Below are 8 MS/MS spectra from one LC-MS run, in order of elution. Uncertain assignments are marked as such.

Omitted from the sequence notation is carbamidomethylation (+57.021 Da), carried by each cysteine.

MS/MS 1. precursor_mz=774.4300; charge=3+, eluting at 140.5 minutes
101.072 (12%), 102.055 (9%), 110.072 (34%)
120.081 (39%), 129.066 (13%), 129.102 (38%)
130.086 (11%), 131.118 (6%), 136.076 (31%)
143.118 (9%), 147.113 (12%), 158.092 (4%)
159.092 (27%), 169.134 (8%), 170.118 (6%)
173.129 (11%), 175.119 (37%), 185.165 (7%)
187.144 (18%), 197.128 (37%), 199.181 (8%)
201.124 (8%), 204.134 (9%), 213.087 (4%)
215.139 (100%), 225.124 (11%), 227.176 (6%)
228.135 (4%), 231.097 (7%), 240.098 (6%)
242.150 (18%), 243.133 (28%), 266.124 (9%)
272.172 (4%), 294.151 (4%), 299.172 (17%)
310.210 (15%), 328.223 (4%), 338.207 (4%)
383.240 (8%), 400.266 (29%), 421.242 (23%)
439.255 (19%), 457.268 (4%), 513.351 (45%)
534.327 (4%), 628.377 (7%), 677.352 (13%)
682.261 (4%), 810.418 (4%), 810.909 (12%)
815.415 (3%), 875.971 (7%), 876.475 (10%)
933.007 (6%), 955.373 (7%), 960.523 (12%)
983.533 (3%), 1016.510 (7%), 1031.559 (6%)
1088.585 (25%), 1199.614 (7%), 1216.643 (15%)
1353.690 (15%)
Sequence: EILTLLQGVHQGAGFQDIPKR picked at isotope +1
Certainty: 50%
Other possibilities: EILTLLQ(deam)GVHQGAGFQDIPKR (prob. 40%)
Fragment annotation (first sequence): 175.119 -> y1; 400.266 -> y3; 513.351 -> y4; 628.377 -> y5; 960.523 -> y8; 1031.559 -> y9; 1088.585 -> y10; 1216.643 -> y11; 1353.690 -> y12; 677.352 -> y12 2+; 875.971 -> y16 2+; 243.133 -> b2; 457.268 -> b4; 158.092 -> y1-NH3; 383.240 -> y3-NH3; 1199.614 -> y11-NH3; 810.418 -> y15-H2O 2+; 810.909 -> y15-NH3 2+; 225.124 -> b2-H2O; 338.207 -> b3-H2O; 439.255 -> b4-H2O; 102.055 -> a1; 215.139 -> a2; 328.223 -> a3; 129.066 -> internal GA; 199.181 -> internal IL-CO; 227.176 -> internal IL; 242.150 -> internal LQ; 266.124 -> internal HQ; 299.172 -> internal LQG; 101.072 -> imm. Q; 110.072 -> imm. H; 120.081 -> imm. F; 876.475 -> y16 2+ M+1

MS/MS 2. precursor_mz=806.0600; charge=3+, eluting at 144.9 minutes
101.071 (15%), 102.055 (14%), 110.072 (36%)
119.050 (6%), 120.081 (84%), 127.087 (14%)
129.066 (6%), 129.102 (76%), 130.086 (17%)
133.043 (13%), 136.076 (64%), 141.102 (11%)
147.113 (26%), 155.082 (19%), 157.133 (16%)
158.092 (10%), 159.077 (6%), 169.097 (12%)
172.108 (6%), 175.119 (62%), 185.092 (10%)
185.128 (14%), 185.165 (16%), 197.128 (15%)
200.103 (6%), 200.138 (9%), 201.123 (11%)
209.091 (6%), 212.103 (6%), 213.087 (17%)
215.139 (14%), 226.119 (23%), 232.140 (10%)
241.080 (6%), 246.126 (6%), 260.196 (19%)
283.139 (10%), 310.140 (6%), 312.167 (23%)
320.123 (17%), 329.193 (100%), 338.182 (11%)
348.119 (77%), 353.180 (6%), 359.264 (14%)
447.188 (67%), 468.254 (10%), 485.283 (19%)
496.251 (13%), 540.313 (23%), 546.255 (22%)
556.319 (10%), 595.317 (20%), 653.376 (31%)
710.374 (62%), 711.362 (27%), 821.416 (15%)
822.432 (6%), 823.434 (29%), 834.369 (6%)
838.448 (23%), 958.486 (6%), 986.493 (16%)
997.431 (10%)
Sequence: QREVVDLYNGMCLQGPAGVPGR
Certainty: 90%
Fragment annotation: 175.119 -> y1; 232.140 -> y2; 329.193 -> y3; 485.283 -> y5; 556.319 -> y6; 653.376 -> y7; 838.448 -> y9; 158.092 -> y1-NH3; 312.167 -> y3-NH3; 468.254 -> y5-NH3; 496.251 -> b4-NH3; 595.317 -> b5-NH3; 823.434 -> b7-NH3; 986.493 -> b8-NH3; 101.071 -> a1; 226.119 -> internal GPA; 283.139 -> internal QGP; 102.055 -> imm. E; 133.043 -> imm. C(cam); 136.076 -> imm. Y

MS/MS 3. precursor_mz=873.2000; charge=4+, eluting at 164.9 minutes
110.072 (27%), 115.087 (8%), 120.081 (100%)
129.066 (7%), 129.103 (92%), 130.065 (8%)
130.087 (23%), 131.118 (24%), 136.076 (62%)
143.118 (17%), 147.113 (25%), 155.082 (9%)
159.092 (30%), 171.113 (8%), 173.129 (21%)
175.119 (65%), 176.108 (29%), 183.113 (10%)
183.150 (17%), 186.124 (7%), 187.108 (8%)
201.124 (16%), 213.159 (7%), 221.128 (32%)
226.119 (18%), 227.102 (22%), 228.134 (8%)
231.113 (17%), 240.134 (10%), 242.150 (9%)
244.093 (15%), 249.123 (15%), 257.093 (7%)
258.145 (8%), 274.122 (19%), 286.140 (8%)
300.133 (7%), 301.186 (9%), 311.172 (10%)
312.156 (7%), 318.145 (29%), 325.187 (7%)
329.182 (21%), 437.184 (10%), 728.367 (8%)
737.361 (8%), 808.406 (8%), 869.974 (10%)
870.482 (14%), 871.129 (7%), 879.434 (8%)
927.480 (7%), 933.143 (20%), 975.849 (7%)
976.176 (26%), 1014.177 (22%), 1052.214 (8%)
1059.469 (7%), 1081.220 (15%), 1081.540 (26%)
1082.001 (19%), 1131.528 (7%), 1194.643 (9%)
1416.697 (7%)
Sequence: FTSLDKGENGTLSREDFQRIPELAINPLGDR picked at isotope +1
Certainty: 70%
Other possibilities: FTSLDKGEN(deam)GTLSREDFQRIPELAINPLGDR (prob. 15%)
Fragment annotation (first sequence): 175.119 -> y1; 1194.643 -> y11; 869.974 -> y15 2+; 927.480 -> y16 2+; 871.129 -> y23 3+; 933.143 -> y25 3+; 975.849 -> y26 3+; 1014.177 -> y27 3+; 249.123 -> b2; 231.113 -> b2-H2O; 318.145 -> b3-H2O; 221.128 -> a2; 286.140 -> internal LGD; 325.187 -> internal INP; 120.081 -> imm. F; 870.482 -> y15 2+ M+1; 976.176 -> y26 3+ M+1

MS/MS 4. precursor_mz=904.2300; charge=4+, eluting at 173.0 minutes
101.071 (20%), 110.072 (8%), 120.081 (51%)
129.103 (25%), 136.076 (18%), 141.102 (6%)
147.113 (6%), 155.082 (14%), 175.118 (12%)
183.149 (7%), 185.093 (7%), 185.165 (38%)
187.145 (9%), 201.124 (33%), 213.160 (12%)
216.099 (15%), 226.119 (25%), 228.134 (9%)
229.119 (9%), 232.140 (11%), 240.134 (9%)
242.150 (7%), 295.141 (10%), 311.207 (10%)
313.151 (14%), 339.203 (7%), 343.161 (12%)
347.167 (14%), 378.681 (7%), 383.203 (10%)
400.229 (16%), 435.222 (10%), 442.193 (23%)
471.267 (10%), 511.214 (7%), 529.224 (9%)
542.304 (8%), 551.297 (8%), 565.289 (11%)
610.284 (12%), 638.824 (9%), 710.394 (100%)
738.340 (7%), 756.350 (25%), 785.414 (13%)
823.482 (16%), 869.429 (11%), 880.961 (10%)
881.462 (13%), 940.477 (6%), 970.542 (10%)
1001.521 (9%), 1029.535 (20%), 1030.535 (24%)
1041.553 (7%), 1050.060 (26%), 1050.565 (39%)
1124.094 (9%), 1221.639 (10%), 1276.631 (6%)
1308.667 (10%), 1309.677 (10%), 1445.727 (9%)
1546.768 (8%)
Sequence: VIPSQESVQLASQFPGAITLTHSGGHFIPAAAPQR picked at isotope +1
Certainty: 90%
Fragment annotation: 175.118 -> y1; 400.229 -> y3; 471.267 -> y4; 542.304 -> y5; 710.394 -> y7; 823.482 -> y8; 970.542 -> y9; 1221.639 -> y12; 1308.667 -> y13; 1445.727 -> y14; 1546.768 -> y15; 880.961 -> y17 2+; 1001.521 -> y20 2+; 1050.060 -> y21 2+; 213.160 -> b2; 383.203 -> y3-NH3; 1041.553 -> y21-NH3 2+; 185.165 -> a2; 226.119 -> internal PGA; 240.134 -> internal PAA; 242.150 -> internal GAI; 295.141 -> internal PSQ-H2O; 313.151 -> internal PSQ; 339.203 -> internal PGAI; 442.193 -> internal PSQE; 529.224 -> internal PSQES; 101.071 -> imm. Q; 110.072 -> imm. H; 120.081 -> imm. F; 881.462 -> y17 2+ M+1; 1050.565 -> y21 2+ M+1; 1309.677 -> y13 M+1

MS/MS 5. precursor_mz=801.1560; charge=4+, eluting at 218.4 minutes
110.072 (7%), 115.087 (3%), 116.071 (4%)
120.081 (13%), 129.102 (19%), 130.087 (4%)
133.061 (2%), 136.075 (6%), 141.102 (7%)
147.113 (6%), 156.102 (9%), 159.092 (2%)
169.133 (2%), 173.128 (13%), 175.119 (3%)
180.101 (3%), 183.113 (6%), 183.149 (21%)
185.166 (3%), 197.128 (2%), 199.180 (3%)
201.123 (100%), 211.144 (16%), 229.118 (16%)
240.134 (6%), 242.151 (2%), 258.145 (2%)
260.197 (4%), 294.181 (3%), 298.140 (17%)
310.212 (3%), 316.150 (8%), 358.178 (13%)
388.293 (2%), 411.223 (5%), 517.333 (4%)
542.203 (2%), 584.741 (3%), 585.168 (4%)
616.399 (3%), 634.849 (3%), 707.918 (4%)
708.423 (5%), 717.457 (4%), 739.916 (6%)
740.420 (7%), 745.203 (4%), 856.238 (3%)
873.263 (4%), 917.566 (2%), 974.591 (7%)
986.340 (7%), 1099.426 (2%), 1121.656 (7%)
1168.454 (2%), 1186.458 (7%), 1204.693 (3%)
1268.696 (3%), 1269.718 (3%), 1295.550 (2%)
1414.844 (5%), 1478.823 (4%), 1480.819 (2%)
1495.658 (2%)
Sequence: DISILQCHGDCDPLVPLM(ox)FGSLTVEKLK
Certainty: 90%
Fragment annotation: 147.113 -> y1; 260.197 -> y2; 388.293 -> y3; 517.333 -> y4; 616.399 -> y5; 717.457 -> y6; 917.566 -> y8; 974.591 -> y9; 1121.656 -> y10; 1268.696 -> y11; 634.849 -> y11 2+; 1478.823 -> y13; 739.916 -> y13 2+; 229.118 -> b2; 316.150 -> b3; 129.102 -> y1-H2O; 130.087 -> y1-NH3; 1204.693 -> y11-CH4SO; 707.918 -> y13-CH4SO 2+; 298.140 -> b3-H2O; 411.223 -> b4-H2O; 201.123 -> a2; 169.133 -> internal VP-CO; 183.149 -> internal PL-CO; 197.128 -> internal VP; 211.144 -> internal PL; 240.134 -> internal EK-H2O; 242.151 -> internal LQ; 258.145 -> internal EK; 310.212 -> internal PLV; 358.178 -> internal PLM(ox); 110.072 -> imm. H; 120.081 -> imm. F; 708.423 -> y13-CH4SO 2+ M+1; 740.420 -> y13 2+ M+1

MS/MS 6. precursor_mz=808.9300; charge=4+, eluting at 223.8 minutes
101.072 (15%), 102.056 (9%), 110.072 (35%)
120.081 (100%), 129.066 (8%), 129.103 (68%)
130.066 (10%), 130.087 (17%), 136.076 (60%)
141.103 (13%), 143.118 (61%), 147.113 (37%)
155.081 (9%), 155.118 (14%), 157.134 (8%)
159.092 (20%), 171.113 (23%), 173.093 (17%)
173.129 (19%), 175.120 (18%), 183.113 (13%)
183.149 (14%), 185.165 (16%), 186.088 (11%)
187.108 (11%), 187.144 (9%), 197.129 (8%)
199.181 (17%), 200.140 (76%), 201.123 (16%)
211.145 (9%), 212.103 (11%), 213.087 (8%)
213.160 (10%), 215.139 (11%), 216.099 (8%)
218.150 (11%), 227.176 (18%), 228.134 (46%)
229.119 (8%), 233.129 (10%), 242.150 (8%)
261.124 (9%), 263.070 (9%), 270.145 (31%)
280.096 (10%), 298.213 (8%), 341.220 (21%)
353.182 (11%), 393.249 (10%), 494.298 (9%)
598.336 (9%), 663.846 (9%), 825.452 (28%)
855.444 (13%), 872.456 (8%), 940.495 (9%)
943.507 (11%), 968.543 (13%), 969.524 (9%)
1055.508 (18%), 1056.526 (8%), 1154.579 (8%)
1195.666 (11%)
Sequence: (ac)-KNIILEEGKEILVGDVGQTVDDPYATFVK
Certainty: 90%
Fragment annotation: 147.113 -> y1; 393.249 -> y3; 197.129 -> y3 2+; 494.298 -> y4; 825.452 -> y7; 1055.508 -> y9; 1154.579 -> y10; 171.113 -> b1; 598.336 -> b16 3+; 129.103 -> y1-H2O; 130.087 -> y1-NH3; 143.118 -> a1; 341.220 -> internal NII; 101.072 -> imm. Q; 102.056 -> imm. E; 120.081 -> imm. F; 136.076 -> imm. Y

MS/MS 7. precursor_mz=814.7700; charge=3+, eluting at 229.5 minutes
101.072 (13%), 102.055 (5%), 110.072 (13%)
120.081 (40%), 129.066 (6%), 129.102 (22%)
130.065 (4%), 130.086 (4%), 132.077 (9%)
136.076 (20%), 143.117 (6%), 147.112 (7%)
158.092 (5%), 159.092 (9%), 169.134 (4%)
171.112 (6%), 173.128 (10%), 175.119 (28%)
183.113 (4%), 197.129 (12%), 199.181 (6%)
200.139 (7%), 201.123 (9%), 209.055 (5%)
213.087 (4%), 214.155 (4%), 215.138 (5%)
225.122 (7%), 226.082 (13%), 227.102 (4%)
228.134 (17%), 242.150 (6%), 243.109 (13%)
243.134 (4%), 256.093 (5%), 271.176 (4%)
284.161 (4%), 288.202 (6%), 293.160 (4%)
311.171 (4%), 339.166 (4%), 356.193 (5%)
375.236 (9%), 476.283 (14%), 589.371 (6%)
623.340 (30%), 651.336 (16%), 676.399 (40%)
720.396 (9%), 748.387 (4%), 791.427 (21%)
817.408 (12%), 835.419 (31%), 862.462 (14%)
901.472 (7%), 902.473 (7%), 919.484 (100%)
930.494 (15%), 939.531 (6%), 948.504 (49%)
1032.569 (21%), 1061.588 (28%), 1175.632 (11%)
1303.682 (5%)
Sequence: (ac)-QLTEMLPSILNQLGADSLTSLR
Certainty: 99%
Fragment annotation: 175.119 -> y1; 288.202 -> y2; 375.236 -> y3; 476.283 -> y4; 589.371 -> y5; 676.399 -> y6; 791.427 -> y7; 862.462 -> y8; 919.484 -> y9; 1032.569 -> y10; 284.161 -> b2; 158.092 -> y1-NH3; 271.176 -> y2-NH3; 901.472 -> y9-H2O; 242.150 -> internal LGA; 356.193 -> internal LNQ; 101.072 -> imm. Q; 102.055 -> imm. E; 902.473 -> y9-H2O M+1

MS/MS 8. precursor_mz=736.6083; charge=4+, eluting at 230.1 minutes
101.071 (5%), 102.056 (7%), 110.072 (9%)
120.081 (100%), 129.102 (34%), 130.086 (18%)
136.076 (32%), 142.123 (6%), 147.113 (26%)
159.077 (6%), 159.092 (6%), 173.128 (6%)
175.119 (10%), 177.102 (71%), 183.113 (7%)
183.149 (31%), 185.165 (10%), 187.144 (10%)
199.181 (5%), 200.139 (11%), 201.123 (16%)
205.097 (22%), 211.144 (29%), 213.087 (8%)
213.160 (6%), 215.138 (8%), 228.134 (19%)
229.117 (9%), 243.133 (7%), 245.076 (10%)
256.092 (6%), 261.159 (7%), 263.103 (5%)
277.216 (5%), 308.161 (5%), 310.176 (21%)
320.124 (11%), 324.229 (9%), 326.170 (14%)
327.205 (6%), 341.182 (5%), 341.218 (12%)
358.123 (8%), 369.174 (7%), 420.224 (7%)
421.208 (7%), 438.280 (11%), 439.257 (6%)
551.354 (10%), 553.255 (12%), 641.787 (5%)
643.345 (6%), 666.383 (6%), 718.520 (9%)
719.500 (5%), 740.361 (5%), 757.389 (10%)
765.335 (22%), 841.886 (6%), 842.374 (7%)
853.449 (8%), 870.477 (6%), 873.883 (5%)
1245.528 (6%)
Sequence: GFDPLLNLVLDGTIEYM(ox)RDPDDQYK
Certainty: 90%
Fragment annotation: 147.113 -> y1; 310.176 -> y2; 553.255 -> y4; 765.335 -> y6; 873.883 -> y14 2+; 205.097 -> b2; 320.124 -> b3; 643.345 -> b6; 757.389 -> b7; 870.477 -> b8; 129.102 -> y1-H2O; 130.086 -> y1-NH3; 420.224 -> y3-H2O; 421.208 -> y3-NH3; 841.886 -> y14-CH4SO 2+; 740.361 -> b7-NH3; 853.449 -> b8-NH3; 177.102 -> a2; 159.077 -> internal GT; 183.149 -> internal PL-CO; 185.165 -> internal LV-CO; 187.144 -> internal TI-CO; 200.139 -> internal LN-CO; 201.123 -> internal LD-CO; 211.144 -> internal PL; 213.087 -> internal DP; 213.160 -> internal LV; 215.138 -> internal TI; 228.134 -> internal LN; 229.117 -> internal LD; 243.133 -> internal IE; 263.103 -> internal FD; 324.229 -> internal PLL; 326.170 -> internal DPL; 327.205 -> internal NLV; 341.218 -> internal LLN; 439.257 -> internal DPLL; 551.354 -> internal PLLNL; 101.071 -> imm. Q; 102.056 -> imm. E; 120.081 -> imm. F; 136.076 -> imm. Y

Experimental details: Organism of origin: Homo sapiens. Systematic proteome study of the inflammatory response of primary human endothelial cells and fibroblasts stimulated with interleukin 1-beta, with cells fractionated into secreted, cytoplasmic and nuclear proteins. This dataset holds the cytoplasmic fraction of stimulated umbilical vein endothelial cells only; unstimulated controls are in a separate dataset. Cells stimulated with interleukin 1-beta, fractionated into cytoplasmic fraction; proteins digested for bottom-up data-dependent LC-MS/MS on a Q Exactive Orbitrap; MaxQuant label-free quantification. The sample: strain: HUVEC (primary human umbilical vein endothelial cells); material: endothelial cells; treatment: interleukin 1-beta; extract: cytoplasmic fraction; method: Q Exactive, data-dependent acquisition, label-free. The digesting enzyme was trypsin. The spectra were recorded with HCD fragmentation.